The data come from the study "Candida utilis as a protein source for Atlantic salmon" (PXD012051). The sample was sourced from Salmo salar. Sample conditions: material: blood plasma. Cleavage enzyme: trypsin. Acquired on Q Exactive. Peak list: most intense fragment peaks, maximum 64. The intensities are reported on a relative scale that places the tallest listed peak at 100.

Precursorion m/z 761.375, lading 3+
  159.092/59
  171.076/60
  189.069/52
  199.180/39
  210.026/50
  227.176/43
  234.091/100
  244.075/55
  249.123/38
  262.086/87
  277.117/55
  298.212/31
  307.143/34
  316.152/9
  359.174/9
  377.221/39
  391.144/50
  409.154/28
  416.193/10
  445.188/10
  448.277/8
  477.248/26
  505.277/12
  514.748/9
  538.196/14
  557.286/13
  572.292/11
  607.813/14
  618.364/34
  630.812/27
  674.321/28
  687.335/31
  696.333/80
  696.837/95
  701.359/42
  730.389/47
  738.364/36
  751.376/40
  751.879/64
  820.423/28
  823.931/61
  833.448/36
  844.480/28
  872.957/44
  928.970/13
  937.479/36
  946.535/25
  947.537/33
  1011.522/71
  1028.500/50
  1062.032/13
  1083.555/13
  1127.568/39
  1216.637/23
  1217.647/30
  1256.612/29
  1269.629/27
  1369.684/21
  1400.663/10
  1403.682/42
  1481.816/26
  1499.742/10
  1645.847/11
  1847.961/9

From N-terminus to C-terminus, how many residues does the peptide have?
It has 18 residues.

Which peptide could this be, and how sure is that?
C(cam)TFEVWSRPWLSDIQMVK [99%]

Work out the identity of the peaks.
  159.092 imm. W
  234.091 a(2)
  244.075 b(2)-H2O
  262.086 b(2)
  316.152 internal LSD
  359.174 internal QMV
  377.221 y(3)
  391.144 b(3)-H2O
  409.154 b(3)
  505.277 y(4)
  538.196 b(4)
  618.364 y(5)
  730.389 y(12)++
  820.423 y(7)
  872.957 y(14)++
  928.970 y(15)-NH3++
  937.479 y(15)++
  1216.637 y(10)
  1217.647 y(10) isotope
  1645.847 y(13)

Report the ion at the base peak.
m/z 234.091 is labelled a(2), which refers to the first 2 residues (CT), charge 1+, minus CO.

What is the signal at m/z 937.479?
That's y(15)++ at m/z 937.479, in other words the last 15 residues (EVWSRPWLSDIQMVK), charge 2+.

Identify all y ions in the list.
y3, y4, y5, y7, y10, y12, y13, y14 and y15.

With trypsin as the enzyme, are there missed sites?
None were missed.